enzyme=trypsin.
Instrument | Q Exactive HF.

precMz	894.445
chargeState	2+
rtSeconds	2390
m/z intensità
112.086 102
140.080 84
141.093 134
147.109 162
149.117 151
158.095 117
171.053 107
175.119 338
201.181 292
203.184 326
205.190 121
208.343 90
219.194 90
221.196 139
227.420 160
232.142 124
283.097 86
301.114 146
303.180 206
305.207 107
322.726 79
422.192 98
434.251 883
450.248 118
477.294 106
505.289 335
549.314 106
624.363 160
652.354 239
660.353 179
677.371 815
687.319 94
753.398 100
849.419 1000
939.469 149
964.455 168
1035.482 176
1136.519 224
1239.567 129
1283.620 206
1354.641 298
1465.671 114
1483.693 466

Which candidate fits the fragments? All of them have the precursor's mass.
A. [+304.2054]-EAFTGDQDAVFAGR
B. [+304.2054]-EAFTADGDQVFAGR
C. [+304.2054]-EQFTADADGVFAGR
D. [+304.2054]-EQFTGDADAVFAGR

Option B: [+304.2054]-EAFTADGDQVFAGR.

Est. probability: 99%
Annotation: 112.086 is imm R-NH3, 158.095 is y1-NH3, 175.119 is y1, 232.142 is y2, 301.114 is int. GDQ, 303.180 is y3, 434.251 is b1, 450.248 is y4, 477.294 is a2, 505.289 is b2, 549.314 is y5, 624.363 is a3, 652.354 is b3, 660.353 is y6-NH3, 677.371 is y6, 753.398 is b4, 849.419 is y8, 939.469 is b6, 964.455 is y9, 1035.482 is y10, 1136.519 is y11, 1239.567 is b9, 1283.620 is y12, 1354.641 is y13